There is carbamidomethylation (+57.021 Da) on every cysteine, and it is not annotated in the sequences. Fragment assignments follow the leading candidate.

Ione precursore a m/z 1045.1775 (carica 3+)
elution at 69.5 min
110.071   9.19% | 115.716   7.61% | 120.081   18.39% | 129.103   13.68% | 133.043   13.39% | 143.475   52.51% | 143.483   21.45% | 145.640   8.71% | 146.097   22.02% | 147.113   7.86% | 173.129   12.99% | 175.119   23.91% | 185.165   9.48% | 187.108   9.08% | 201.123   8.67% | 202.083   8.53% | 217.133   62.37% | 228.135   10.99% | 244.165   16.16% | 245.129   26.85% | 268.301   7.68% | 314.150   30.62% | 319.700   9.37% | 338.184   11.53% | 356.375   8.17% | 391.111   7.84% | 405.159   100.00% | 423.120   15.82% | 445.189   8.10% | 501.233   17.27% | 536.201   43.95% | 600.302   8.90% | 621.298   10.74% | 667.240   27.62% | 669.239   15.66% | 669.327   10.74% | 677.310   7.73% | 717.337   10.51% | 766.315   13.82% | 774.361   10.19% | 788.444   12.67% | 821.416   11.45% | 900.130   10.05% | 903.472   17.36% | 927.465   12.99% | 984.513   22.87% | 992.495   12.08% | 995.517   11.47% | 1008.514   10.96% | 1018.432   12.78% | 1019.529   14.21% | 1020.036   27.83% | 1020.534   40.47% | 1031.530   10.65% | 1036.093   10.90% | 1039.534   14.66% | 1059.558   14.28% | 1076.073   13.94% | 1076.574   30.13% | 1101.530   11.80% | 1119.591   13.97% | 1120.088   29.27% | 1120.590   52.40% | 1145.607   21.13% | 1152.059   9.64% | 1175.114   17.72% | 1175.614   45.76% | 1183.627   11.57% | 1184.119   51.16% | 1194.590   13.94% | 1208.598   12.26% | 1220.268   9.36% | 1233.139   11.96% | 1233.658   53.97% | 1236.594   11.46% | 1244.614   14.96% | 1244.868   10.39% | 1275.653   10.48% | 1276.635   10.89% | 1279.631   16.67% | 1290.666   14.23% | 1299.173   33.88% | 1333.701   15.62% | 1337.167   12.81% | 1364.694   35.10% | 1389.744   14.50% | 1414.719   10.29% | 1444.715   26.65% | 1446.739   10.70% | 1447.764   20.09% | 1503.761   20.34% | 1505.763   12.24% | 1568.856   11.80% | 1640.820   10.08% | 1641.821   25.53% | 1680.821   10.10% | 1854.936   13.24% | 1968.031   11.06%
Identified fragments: 175.119 y1, 338.184 y2, 788.444 y6, 903.472 y7, 1031.530 y8, 1275.653 y10, 1503.761 y12, 1640.820 y13, 927.465 y15²⁺, 1019.529 y17²⁺, 1076.073 y18²⁺, 1119.591 y19²⁺, 1183.627 y20²⁺, 1233.139 y21²⁺, 1175.114 y20-NH3²⁺, 110.071 imm. H, 120.081 imm. F, 133.043 imm. C(cam), 1020.036 y17²⁺ isotope, 1020.534 y17²⁺ 2nd isotope, 1076.574 y18²⁺ isotope, 1120.088 y19²⁺ isotope, 1120.590 y19²⁺ 2nd isotope, 1175.614 y20-NH3²⁺ isotope
Peptide call: [Dimethyl]-AFCMMVQSLAINVHDLMLQDITHVYR
Chance of being right: 40%
Other possibilities: anything else, 60%
Observed mass: 3132.511 Da

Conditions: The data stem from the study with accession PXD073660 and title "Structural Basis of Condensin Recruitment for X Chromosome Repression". The sample was taken from Caenorhabditis elegans. The sample: treatment: BS3 cross-linking; dose: 0.5 mM BS3; extract: in-gel trypsin digest of cross-linked bands. Protein cleavage by trypsin. Instrument of acquisition: Orbitrap Ascend.